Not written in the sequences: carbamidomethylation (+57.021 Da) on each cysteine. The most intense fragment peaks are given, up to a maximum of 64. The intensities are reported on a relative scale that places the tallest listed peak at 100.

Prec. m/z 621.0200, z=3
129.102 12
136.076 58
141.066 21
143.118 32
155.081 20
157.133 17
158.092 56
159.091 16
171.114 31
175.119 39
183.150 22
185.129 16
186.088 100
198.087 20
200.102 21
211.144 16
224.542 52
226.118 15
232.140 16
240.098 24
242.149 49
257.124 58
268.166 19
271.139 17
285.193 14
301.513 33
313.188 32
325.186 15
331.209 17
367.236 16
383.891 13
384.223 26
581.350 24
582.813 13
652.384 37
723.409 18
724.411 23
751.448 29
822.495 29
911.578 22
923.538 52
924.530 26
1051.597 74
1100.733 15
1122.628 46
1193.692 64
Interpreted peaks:
175.12 y1+ +R
232.14 y2+ +G
331.21 y3+ +V
581.35 y5+ +HL
652.38 y6+ +A
751.45 y7+ +V
822.50 y8+ +A
923.54 y9+ +T
1051.60 y11+ +GA
1122.63 y12+ +A
1193.69 y13+ +A
186.09 b2+ +NA
257.12 b3+ +A
240.10 b3-NH3+
158.09 a2+
143.12 int(GL-CO)
157.13 int(LA-CO)
171.11 int(GL)
185.13 int(LA)
200.10 int(AAG)
242.15 int(AGL)
271.14 int(AAAG)
313.19 int(AAGL)
First choice: NAAAGLAVAAGATAVAHLVGR
How sure: almost certain
Molecular formula: C80H137N27O24 | Calculated mass: 1860.0330 Da | Precursor mass error: +2.8 ppm | Intensity explained: 64% | Observed mass: 1860.038 Da

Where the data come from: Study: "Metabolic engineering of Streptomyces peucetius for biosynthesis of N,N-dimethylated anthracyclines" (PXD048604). Species sampled: Streptomyces peucetius subsp. caesius. Protein digestion was performed with trypsin. Acquired on Q Exactive HF with HCD.